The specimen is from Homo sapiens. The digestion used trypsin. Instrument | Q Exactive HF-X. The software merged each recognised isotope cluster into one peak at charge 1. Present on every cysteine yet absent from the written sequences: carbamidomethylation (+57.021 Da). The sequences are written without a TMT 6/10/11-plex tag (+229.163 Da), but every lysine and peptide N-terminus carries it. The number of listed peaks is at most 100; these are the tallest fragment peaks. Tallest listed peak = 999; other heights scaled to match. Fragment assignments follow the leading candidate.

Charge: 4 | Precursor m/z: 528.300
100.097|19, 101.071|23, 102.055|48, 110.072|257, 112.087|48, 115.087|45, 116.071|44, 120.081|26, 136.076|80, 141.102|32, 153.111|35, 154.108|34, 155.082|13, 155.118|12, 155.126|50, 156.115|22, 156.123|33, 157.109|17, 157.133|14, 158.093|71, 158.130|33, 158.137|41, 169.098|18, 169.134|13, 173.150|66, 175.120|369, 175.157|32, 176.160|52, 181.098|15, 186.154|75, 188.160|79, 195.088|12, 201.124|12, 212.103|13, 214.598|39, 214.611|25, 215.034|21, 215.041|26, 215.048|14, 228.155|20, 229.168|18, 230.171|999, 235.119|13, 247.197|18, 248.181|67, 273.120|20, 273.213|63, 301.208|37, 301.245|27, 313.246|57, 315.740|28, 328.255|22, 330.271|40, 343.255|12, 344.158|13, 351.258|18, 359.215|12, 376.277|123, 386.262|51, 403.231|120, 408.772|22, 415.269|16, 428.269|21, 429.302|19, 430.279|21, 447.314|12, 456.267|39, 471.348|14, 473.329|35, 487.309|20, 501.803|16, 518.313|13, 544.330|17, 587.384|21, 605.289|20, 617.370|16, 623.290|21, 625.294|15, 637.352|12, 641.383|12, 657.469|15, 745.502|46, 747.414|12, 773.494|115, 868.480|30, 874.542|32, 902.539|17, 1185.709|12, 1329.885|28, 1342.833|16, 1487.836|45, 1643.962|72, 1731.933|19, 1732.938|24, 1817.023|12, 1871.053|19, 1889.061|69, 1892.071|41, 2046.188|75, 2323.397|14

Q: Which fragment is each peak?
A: {"175.120": "y1", "403.231": "y3", "605.289": "y5", "301.208": "b1", "773.494": "b3", "902.539": "b4", "157.109": "y1-H2O", "158.093": "y1-NH3", "273.120": "y2-NH3", "1342.833": "b6-CH4SO", "1643.962": "b9-CH4SO", "273.213": "a1", "745.502": "a3", "874.542": "a4", "102.055": "imm(E)", "112.087": "imm(R-NH3)", "230.171": "intact tag"}

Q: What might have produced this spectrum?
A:
- AKDEM[Oxidation]KVSDLDR: 99%